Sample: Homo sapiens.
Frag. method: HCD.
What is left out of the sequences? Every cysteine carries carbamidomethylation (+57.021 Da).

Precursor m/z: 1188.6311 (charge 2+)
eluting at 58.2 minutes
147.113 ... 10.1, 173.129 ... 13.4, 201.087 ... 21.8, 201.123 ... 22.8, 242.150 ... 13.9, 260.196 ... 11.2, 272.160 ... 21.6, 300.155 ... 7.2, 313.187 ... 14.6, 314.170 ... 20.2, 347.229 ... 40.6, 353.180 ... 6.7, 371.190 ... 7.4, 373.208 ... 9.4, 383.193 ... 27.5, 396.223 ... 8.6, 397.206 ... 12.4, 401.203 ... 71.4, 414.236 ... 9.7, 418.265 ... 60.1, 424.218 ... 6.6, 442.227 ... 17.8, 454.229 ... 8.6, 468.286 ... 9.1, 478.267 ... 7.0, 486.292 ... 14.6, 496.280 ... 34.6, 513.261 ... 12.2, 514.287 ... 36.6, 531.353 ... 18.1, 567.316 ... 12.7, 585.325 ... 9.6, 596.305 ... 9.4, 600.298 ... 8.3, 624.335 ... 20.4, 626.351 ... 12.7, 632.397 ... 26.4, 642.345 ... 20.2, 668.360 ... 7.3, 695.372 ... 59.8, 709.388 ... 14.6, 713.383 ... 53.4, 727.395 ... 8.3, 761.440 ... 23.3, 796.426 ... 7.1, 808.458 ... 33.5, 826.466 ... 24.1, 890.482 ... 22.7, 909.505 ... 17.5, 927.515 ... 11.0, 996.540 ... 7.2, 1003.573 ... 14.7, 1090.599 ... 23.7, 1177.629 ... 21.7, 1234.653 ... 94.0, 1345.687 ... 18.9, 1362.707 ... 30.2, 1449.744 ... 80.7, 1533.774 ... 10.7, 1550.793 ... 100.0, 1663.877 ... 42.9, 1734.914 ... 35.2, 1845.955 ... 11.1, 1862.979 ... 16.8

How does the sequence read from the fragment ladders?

Precursor m/z 1188.6311, charge 2+, neutral mass 2375.248 Da.

y ions in order from the C-terminus, measured from water plus a proton (19.018):
y1 147.113: +128.095 = K
y2 260.196: +113.083 = L/I
y3 347.229: +87.033 = S
y4 418.265: +71.036 = A
y5 531.353: +113.088 = L/I
y6 632.397: +101.044 = T
y7 761.440: +129.043 = E
y8 890.482: +129.042 = E
y9 1003.573: +113.091 = L/I
y10 1090.599: +87.026 = S
y11 1177.629: +87.030 = S
y12 1234.653: +57.024 = G
y13 1362.707: +128.054 = Q
y14 1449.744: +87.037 = S
y15 1550.793: +101.049 = T
y16 1663.877: +113.084 = L/I
y17 1734.914: +71.037 = A
y18 1862.979: +128.065 = Q
The whole peptide (MH+) lies 513.28 above the last y ion, matching a gap, left open

b ions in order from the N-terminus, measured from a proton (1.007):
b2 201.123: +200.116 = maybe L/I + S, or T + V; order not shown
b3 272.160: +71.037 = A
b4 401.203: +129.043 = E
b5 514.287: +113.084 = L/I
b6 642.345: +128.058 = Q
b7 713.383: +71.038 = A
b8 826.466: +113.083 = L/I
b9 927.515: +101.049 = T

Reading, N- to C-terminus: [200.116 Da]AELQALTSQGSSLEETLASLK (unresolved stretches are given as masses). L is written for L/I.

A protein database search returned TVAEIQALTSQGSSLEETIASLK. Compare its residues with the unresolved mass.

The gap of 200.116 is TV, calculated 200.116.
Total: 2375.243 Da calculated, 2375.248 Da from the precursor.

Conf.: 99%
Fragment assignments: 147.113 [y1], 173.129 [a2], 201.087 [internal AE], 201.123 [b2], 242.150 [internal IQ], 260.196 [y2], 272.160 [b3], 300.155 [internal VAE], 313.187 [internal IQA], 314.170 [internal AEI], 347.229 [y3], 353.180 [internal EIQ-H2O], 371.190 [internal EIQ], 373.208 [a4], 383.193 [b4-H2O], 401.203 [b4], 414.236 [internal QALT], 418.265 [y4], 442.227 [internal AEIQ], 486.292 [a5], 496.280 [b5-H2O], 514.287 [b5], 531.353 [y5], 624.335 [b6-H2O], 632.397 [y6], 642.345 [b6], 695.372 [b7-H2O], 713.383 [b7], 761.440 [y7], 808.458 [b8-H2O], 826.466 [b8], 890.482 [y8], 909.505 [b9-H2O], 927.515 [b9], 996.540 [b10-H2O], 1003.573 [y9], 1090.599 [y10], 1177.629 [y11], 1234.653 [y12], 1345.687 [y13-NH3], 1362.707 [y13], 1449.744 [y14], 1533.774 [y15-NH3], 1550.793 [y15], 1663.877 [y16], 1734.914 [y17], 1845.955 [y18-NH3], 1862.979 [y18]